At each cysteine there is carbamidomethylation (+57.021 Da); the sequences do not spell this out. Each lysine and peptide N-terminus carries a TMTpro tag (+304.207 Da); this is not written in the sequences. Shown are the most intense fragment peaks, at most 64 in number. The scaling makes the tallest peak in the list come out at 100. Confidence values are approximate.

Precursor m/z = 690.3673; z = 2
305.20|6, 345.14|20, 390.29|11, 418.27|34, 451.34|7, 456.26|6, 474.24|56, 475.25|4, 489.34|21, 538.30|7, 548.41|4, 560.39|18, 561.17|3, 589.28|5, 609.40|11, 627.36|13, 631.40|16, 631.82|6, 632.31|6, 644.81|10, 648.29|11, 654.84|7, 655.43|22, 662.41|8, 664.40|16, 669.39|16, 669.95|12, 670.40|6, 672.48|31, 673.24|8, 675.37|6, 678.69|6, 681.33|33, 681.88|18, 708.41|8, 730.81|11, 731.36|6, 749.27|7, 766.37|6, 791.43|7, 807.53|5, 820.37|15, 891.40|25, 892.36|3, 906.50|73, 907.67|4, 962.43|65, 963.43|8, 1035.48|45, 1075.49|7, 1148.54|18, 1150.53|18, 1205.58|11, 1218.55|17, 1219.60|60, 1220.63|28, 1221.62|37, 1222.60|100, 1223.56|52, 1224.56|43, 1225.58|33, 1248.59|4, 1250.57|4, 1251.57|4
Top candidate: LAAACDEIGR
ID confidence: 99%
Mods: only the fixed ones
Elemental formula: C51[13C]7H99N15[15N]2O19S
Cleavages seen: 9 of 9
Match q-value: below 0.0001
Protein match: Coenzyme F420-dependent N5,N10-methylene tetrahydromethanopterin reductase-related flavin-dependent oxidoreductase (KY5_3997, A0A291QC36)
Species: Streptomyces formicae
Neutral mass: 1378.720 Da
Residues whose order the peaks leave open: none
Annotation:
y3+: 345.14
a1+: 390.29
b1+: 418.27
y4-H2O+: 456.26
y4+: 474.24
y4+ isotope: 475.25
b2+: 489.34
b3+: 560.39
y5+: 589.28
b4+: 631.40
parent-H2O++: 681.33
y6-H2O+: 731.36
y6+: 749.27
b5+: 791.43
y7+: 820.37
y8+: 891.40
y8+ isotope: 892.36
b6+: 906.50
b6+ isotope: 907.67
y9+: 962.43
y9+ isotope: 963.43
b7+: 1035.48
b8+: 1148.54
b9+: 1205.58

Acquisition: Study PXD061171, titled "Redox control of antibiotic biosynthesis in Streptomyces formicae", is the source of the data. Sample origin: Streptomyces formicae. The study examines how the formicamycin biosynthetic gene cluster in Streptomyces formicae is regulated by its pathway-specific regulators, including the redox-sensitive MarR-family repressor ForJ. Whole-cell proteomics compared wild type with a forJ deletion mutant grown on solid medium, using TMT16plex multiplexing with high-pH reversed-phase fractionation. The sample: material: whole-cell biomass; medium: SFM agar; time: 5 days growth. Proteolytic enzyme: trypsin. Mass spectrometer Orbitrap Eclipse, fragmentation CID. Fragment tolerance: 0.5 m/z.